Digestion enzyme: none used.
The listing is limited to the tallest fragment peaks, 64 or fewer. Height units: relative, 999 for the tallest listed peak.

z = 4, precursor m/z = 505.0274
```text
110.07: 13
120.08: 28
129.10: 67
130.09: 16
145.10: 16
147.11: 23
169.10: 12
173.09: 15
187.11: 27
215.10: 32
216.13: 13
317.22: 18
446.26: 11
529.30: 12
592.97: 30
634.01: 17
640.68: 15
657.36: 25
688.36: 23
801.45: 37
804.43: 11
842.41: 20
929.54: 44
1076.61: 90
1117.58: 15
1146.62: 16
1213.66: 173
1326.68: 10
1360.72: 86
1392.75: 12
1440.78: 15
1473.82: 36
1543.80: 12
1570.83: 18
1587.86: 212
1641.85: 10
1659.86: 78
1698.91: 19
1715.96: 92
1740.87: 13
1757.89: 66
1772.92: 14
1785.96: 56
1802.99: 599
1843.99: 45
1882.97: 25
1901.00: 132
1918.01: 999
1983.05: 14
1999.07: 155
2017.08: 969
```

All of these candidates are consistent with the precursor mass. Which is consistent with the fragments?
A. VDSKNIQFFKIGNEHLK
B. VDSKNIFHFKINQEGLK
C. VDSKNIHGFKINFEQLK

VDSKNIFHFKINQEGLK, listed as B.

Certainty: 0.99
Peak identities: 147.11 = y1, 317.22 = y3, 446.26 = y4, 688.36 = y6, 801.45 = y7, 929.54 = y8, 1076.61 = y9, 1213.66 = y10, 1360.72 = y11, 1473.82 = y12, 1587.86 = y13, 1715.96 = y14, 1802.99 = y15, 1918.01 = y16, 215.10 = b2, 657.36 = b6, 804.43 = b7, 1757.89 = b15, 129.10 = y1-H2O, 130.09 = y1-NH3, 1570.83 = y13-NH3, 1785.96 = y15-NH3, 1901.00 = y16-NH3, 1740.87 = b15-NH3, 187.11 = a2, 2017.08 = precursor, 216.13 = internal SK, 110.07 = immonium H, 120.08 = immonium F